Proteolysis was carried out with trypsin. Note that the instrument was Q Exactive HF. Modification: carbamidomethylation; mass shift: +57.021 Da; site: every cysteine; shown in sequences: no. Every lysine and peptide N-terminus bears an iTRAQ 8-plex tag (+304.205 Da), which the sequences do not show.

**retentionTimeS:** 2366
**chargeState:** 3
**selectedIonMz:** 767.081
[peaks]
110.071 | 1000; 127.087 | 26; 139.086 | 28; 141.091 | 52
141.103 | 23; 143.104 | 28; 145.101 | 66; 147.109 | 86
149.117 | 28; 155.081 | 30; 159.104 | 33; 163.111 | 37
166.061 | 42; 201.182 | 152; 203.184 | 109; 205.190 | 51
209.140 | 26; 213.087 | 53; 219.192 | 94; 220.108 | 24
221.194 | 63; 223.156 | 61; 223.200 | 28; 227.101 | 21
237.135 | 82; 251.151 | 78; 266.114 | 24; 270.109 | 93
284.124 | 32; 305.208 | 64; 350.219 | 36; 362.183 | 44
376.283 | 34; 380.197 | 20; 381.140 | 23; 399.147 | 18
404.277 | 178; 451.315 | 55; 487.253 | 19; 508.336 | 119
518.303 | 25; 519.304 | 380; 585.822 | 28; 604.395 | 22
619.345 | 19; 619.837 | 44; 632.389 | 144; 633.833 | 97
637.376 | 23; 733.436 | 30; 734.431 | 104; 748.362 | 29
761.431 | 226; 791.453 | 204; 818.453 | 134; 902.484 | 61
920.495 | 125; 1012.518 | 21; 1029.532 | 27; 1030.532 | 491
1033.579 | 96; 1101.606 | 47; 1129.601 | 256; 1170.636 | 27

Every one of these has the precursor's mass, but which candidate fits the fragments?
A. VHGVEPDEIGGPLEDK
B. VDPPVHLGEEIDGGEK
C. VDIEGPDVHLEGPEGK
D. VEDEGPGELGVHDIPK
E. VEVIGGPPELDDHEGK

Select C (VDIEGPDVHLEGPEGK). Series b and y, matched ions: 2 for A, 4 for B, 17 for C, 2 for D and 5 for E.

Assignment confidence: firm
Ion assignments: 451.315 [y1], 508.336 [y2], 637.376 [y3], 734.431 [y4], 791.453 [y5], 920.495 [y6], 1033.579 [y7], 1170.636 [y8], 585.822 [y8^2], 404.277 [b1], 519.304 [b2], 632.389 [b3], 761.431 [b4], 818.453 [b5], 1030.532 [b7], 1129.601 [b8], 633.833 [b9^2], 902.484 [y6-H2O], 1012.518 [b7-H2O], 376.283 [a1], 604.395 [a3], 733.436 [a4], 1101.606 [a8], 127.087 [internal-GP-CO], 155.081 [internal-GP], 209.140 [internal-VH-CO], 213.087 [internal-PD], 223.156 [internal-HL-CO], 227.101 [internal-PE], 237.135 [internal-VH], 251.151 [internal-HL], 266.114 [internal-EGP-H2O], 270.109 [internal-GPD], 284.124 [internal-EGP], 350.219 [internal-VHL], 399.147 [internal-EGPD], 110.071 [immonium H]